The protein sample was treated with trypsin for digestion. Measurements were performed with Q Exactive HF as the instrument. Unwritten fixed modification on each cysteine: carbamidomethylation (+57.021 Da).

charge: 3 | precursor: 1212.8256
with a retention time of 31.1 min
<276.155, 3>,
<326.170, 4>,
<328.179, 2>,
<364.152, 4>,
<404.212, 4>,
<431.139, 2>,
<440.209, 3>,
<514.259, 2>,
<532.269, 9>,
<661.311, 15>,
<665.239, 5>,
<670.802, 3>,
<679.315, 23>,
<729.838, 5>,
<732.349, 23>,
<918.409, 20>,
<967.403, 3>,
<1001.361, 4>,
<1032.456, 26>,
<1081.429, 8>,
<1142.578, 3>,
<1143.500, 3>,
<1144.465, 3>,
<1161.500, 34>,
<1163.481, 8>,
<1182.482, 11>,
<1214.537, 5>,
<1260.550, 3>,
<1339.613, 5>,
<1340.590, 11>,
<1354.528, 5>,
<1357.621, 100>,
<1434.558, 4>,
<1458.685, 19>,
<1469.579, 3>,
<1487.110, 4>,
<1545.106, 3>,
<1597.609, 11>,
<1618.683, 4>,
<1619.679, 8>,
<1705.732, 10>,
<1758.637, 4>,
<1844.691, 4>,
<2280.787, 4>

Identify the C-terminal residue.
K (lysine).

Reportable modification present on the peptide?
Modifications to report: none.

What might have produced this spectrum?
SFEDADSSKNTGDNECSSSCTPVENGEAEQQEK
How sure: confident

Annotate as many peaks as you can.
{"276.155": "y2", "326.170": "int PVE", "364.152": "b3", "404.212": "y3", "431.139": "int EDAD", "440.209": "int PVEN", "514.259": "y4-H2O", "532.269": "y4", "661.311": "y5", "665.239": "b6", "670.802": "y12-NH3++", "679.315": "y12++", "729.838": "y13++", "732.349": "y6", "918.409": "y8", "967.403": "b9", "1001.361": "b19-NH3++", "1032.456": "y9", "1081.429": "b10", "1143.500": "y10-H2O", "1144.465": "y10-NH3", "1161.500": "y10", "1182.482": "b11", "1260.550": "y11", "1339.613": "y12-H2O", "1340.590": "y12-NH3", "1354.528": "b13", "1357.621": "y12", "1434.558": "y26-NH3++", "1458.685": "y13", "1597.609": "b15", "1618.683": "y14", "1705.732": "y15", "1844.691": "b17"}

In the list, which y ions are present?
y2, y3, y4, y5, y6, y8, y9, y10, y11, y12, y13, y14 and y15.

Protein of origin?
protein-serine/threonine phosphatase (A0A7M7Q2C7), residues 310 to 342; it is shared, with other genes numbering 2.

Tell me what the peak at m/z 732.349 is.
Ion: y6. m/z: 732.349. Corresponds to the last 6 residues (AEQQEK), charge 1+.